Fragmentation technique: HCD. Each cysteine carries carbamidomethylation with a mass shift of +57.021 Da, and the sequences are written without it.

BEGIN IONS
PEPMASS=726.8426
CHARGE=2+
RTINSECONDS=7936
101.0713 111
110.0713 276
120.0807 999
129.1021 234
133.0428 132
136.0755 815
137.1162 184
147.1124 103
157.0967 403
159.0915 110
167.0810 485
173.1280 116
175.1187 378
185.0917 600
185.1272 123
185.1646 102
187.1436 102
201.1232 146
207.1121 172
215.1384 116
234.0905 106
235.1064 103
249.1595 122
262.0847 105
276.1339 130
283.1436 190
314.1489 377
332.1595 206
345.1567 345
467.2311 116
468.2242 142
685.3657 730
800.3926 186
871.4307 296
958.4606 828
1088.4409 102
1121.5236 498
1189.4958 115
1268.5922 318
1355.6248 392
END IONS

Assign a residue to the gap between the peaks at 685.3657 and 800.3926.
A residue mass of 115.0269, that of aspartate (D), matches the observed gap of 115.0269.

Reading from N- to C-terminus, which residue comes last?
R = arginine.

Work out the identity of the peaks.
175.1187 = y1, 685.3657 = y5, 800.3926 = y6, 871.4307 = y7, 958.4606 = y8, 1121.5236 = y9, 1268.5922 = y10, 1355.6248 = y11, 185.0917 = b2, 332.1595 = b3, 468.2242 = y3-NH3, 167.0810 = b2-H2O, 314.1489 = b3-H2O, 157.0967 = a2, 173.1280 = SI-CO internal, 201.1232 = SI internal, 207.1121 = SF-CO internal, 235.1064 = SF internal, 120.0807 = imm(F), 136.0755 = imm(Y)

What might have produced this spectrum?
1) PSFYSADSIYFR: confident

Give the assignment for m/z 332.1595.
m/z 332.1595 represents b3, namely the first 3 residues (PSF), charge 1+.

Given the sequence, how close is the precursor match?
The calculated m/z equals 726.8433; accordingly, the error equals -1.0 ppm.

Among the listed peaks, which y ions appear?
y1, y5, y6, y7, y8, y9, y10 and y11.

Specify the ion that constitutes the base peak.
You are looking at imm(F) at m/z 120.0807, which corresponds to the immonium ion of phenylalanine.